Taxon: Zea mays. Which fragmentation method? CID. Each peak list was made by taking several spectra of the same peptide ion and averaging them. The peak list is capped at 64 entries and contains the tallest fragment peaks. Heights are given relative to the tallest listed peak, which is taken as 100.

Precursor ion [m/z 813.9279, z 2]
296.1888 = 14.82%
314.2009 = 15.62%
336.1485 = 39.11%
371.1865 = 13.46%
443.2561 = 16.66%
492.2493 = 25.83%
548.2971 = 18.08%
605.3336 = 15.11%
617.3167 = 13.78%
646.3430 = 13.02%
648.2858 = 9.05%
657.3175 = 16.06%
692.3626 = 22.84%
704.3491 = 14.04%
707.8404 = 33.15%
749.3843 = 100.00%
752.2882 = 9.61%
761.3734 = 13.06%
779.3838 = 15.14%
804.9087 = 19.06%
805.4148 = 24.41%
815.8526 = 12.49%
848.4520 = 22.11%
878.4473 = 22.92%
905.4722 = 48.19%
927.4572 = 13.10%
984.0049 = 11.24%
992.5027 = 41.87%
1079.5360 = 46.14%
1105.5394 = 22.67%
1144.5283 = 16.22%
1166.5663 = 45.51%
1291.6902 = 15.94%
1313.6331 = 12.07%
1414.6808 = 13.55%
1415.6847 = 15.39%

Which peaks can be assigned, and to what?
336.1485	y3
492.2493	y4
605.3336	y5
692.3626	y6
749.3843	y7
848.4520	y8
905.4722	y9
992.5027	y10
1079.5360	y11
1166.5663	y12
1313.6331	y13
657.3175	y13²⁺
1414.6808	y14
707.8404	y14²⁺
314.2009	b3
548.2971	b5
779.3838	b8
878.4473	b9
1291.6902	b13
646.3430	b13²⁺
296.1888	b3-H2O
443.2561	b4-H2O
617.3167	b6-H2O
704.3491	b7-H2O
761.3734	b8-H2O
804.9087	precursor-H2O²⁺
805.4148	precursor-NH3²⁺
1415.6847	y14 M+1

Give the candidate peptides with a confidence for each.
IVTFSSSGVGSLRPGY
Posterior probability: 99%

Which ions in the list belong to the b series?
b3, b5, b8, b9 and b13.

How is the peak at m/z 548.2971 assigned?
The ion observed at m/z 548.2971 is b5. It represents the first 5 residues (IVTFS), charge 1+.

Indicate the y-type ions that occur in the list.
y3, y4, y5, y6, y7, y8, y9, y10, y11, y12, y13 and y14.

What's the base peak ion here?
The peak at m/z 749.3843 is y7: the last 7 residues (GSLRPGY), charge 1+.